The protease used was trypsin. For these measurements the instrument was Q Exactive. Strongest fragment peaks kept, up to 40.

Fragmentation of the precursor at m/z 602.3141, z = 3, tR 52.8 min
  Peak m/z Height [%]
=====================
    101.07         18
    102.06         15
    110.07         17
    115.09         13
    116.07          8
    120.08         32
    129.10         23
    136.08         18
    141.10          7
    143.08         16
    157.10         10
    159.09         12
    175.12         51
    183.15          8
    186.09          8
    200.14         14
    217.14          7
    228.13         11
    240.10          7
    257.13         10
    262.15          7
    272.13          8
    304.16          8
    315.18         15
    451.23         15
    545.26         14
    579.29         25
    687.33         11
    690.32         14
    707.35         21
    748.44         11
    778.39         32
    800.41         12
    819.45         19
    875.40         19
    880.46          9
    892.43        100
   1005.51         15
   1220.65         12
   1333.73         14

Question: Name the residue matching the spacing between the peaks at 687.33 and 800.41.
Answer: Gap: 113.08 | Match: leucine or isoleucine (L/I) | Residue mass: 113.08

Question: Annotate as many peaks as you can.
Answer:
mz,ion
175.12,y1+ +R
304.16,y2+ +E
451.23,y3+ +F
579.29,y4+ +Q
707.35,y5+ +Q
778.39,y6+ +A
892.43,y7+ +N
1005.51,y8+ +I
157.10,b2+ +VG
687.33,b7+
800.41,b8+ +L
690.32,y5-NH3+
875.40,y7-NH3+
129.10,a2+
186.09,int(NA)
200.14,int(NL-CO)
228.13,int(NL)
257.13,int(QQ)
101.07,imm Q
102.06,imm E
120.08,imm F

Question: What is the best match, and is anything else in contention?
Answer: VGVSTENLINAQQFER, 0.99